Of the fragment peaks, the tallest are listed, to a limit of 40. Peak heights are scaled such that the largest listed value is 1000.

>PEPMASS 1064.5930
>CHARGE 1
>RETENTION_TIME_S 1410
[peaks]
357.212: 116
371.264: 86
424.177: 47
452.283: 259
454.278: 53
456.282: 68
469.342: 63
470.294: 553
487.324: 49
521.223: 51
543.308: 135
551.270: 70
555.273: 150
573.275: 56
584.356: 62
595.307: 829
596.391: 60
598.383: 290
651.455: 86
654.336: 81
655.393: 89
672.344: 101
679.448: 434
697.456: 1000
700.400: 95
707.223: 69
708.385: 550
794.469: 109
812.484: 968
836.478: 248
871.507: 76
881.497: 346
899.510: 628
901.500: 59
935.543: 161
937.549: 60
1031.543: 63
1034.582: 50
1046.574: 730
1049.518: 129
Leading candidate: EVKLKVDSF
Estimated probability: 0.99
Precursor error: -5.3 ppm; Share of listed intensity explained: 81%; From protein: Proteasome activator complex subunit 3 (PSME3, P61289); Residues: 10-18; Organism: Homo sapiens; Neutral mass: 1063.586 Da
Annotation:
  357.212 b3
  452.283 b4-H2O
  456.282 LKVD internal
  469.342 VKLK internal
  470.294 b4
  595.307 y5
  598.383 b5
  679.448 b6-H2O
  697.456 b6
  708.385 y6
  794.469 b7-H2O
  812.484 b7
  836.478 y7
  871.507 a8
  881.497 b8-H2O
  899.510 b8
  935.543 y8
  1046.574 prec-H2O

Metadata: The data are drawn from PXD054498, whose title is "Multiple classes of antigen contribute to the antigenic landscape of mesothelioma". Sample from Homo sapiens. The sample: material: pleural effusion cells; clinical group: epithelioid malignant pleural mesothelioma; extract: HLA class I peptides (W6/32 immunoprecipitation). Data were acquired on peptides that had not been treated with a protease. Acquisition was done on Bruker Daltonics timsTOF series.